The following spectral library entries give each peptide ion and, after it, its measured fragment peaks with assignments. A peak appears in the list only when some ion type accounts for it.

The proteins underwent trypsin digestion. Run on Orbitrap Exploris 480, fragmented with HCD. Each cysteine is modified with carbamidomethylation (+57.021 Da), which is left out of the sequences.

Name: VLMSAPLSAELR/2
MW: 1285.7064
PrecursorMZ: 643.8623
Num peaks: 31
102.055 52 imm(E)
104.053 120 imm(M)
159.076 26 int. SA
173.128 29 int. LS-CO
175.119 76 y1
185.164 487 a2
201.068 20 int. MS-H2O
201.123 22 int. LS
211.143 21 int. PL
213.159 456 b2
217.136 38 int. LM-CO
219.079 37 int. MS
245.132 24 int. LM
272.105 83 int. MSA-H2O
272.160 48 int. LSA
288.202 42 y2
290.116 26 int. MSA
344.201 34 b3
393.228 129 y7^2+
413.224 26 b4-H2O
431.234 21 b4
484.256 27 b5-H2O
488.282 23 y4
575.316 58 y5
688.402 40 y6
768.423 20 y7-NH3
785.450 999 y7
856.491 185 y8
943.520 491 y9
1074.559 480 y10
1187.642 33 y11
Reliability: 0.99

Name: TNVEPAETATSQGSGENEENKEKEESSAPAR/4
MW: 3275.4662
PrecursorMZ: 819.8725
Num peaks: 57
102.055 31 imm(E)
141.102 39 int. PA-CO
169.097 62 int. PA
175.119 27 y1
186.123 25 int. NV-CO
188.103 44 a2
199.071 38 b2-NH3
201.123 32 int. VE-CO
214.119 28 int. NV
216.097 782 b2
229.118 80 int. VE
287.170 24 a3
297.155 24 b3-H2O
298.139 112 b3-NH3
315.166 323 b3
399.187 102 int. PAET
416.212 55 a4
426.198 22 b4-H2O
427.181 80 b4-NH3
444.208 194 b4
470.223 32 int. PAETA
571.275 26 y6-NH3
588.313 32 y6
673.338 23 y12^2+
683.306 29 y19^3+
717.355 36 y7
741.336 28 b7
755.004 35 y21^3+
755.337 53 y21^3+ isotope
788.701 38 y22^3+
802.392 50 y14^2+
815.628 30 precursor-NH3^4+
846.058 57 y24^3+
846.389 97 y8
859.398 40 y15^2+
889.070 53 y25^3+
912.747 30 y26^3+
945.094 999 y27^3+
952.433 73 y17^2+
974.500 25 y9
988.112 95 y28^3+
988.441 203 y28^3+ isotope
995.948 69 y18^2+
1015.461 33 y19-H2O^2+
1021.130 51 y29^3+
1024.463 241 y19^2+
1079.986 57 y20-NH3^2+
1088.494 68 y20^2+
1123.499 25 y21-NH3^2+
1132.010 168 y21^2+
1174.013 23 y22-NH3^2+
1182.532 165 y22^2+
1218.049 94 y23^2+
1268.576 83 y24^2+
1333.094 44 y25^2+
1368.604 22 y26^2+
1417.146 28 y27^2+
Reliability: 0.99

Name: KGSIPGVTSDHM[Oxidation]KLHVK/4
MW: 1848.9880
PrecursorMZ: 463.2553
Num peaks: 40
110.071 236 imm(H)
129.102 510 y1-H2O
130.086 64 y1-NH3
147.113 189 y1
155.081 86 int. PG
161.092 34 int. TS-CO
186.124 50 b2
189.086 33 int. TS
237.134 34 int. HV
242.148 66 b5^2+
246.181 126 y2
270.661 49 b6^2+
273.157 42 b3
358.245 146 a4
368.229 92 b4-H2O
383.243 64 y3
386.239 623 b4
404.544 171 y10^3+
422.760 50 y7-CH4SO^2+
454.759 201 y7^2+
458.995 40 precursor-NH3^4+
488.925 268 y13^3+
496.324 38 y4
512.316 83 a6
522.304 139 b6-H2O
523.791 78 y9-CH4SO^2+
540.313 863 b6
546.781 40 y9-H2O^2+
555.789 311 y9^2+
597.307 165 y10-H2O^2+
606.312 999 y10^2+
623.848 46 y11-CH4SO^2+
639.381 157 b7
655.849 103 y11^2+
675.352 75 y12-H2O^2+
684.357 362 y12^2+
700.888 36 y13-CH4SO^2+
723.875 43 y13-H2O^2+
732.883 76 y13^2+
771.450 49 y6
Reliability: 0.99

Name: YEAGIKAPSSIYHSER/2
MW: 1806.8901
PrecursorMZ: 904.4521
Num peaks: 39
102.055 41 imm(E)
136.076 114 imm(Y)
175.119 77 y1
242.187 24 int. IK
258.109 24 int. EAG
265.119 36 a2
293.113 97 b2
364.151 48 b3
370.244 43 int. AGIK
371.194 30 int. EAGI
391.194 44 y3
421.171 205 b4
506.260 186 a5
528.251 40 y4
534.255 149 b5
538.264 37 y9^2+
573.782 25 y10^2+
637.827 145 y11^2+
662.351 59 b6
691.313 66 y5
705.389 49 a7
715.379 90 b7-H2O
722.881 65 y13^2+
733.387 358 b7
758.399 289 y14^2+
804.404 27 y6
891.420 24 y7
895.449 130 precursor-H2O^2+
895.941 194 precursor-NH3^2+
978.461 47 y8
1057.497 24 y9-H2O
1075.516 999 y9
1146.553 615 y10
1274.648 380 y11
1387.731 26 y12
1417.725 21 b13
1444.753 30 y13
1515.777 28 y14
1633.795 23 b15
Reliability: 0.99

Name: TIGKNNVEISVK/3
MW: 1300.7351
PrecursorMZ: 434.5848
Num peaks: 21
102.055 141 imm(E)
129.102 627 y1-H2O
130.086 106 y1-NH3
147.113 216 y1
187.144 999 a2
197.128 110 b2-H2O
215.138 155 b2
246.182 51 y2
333.214 98 y3
429.232 31 int. VEIS
446.298 93 y4
535.301 28 y10-H2O^2+
535.798 122 y10-NH3^2+
544.308 460 y10^2+
557.327 32 y5-H2O
575.339 196 y5
600.853 56 y11^2+
628.343 50 b6
674.407 69 y6
788.453 68 y7
902.494 254 y8
Reliability: 0.99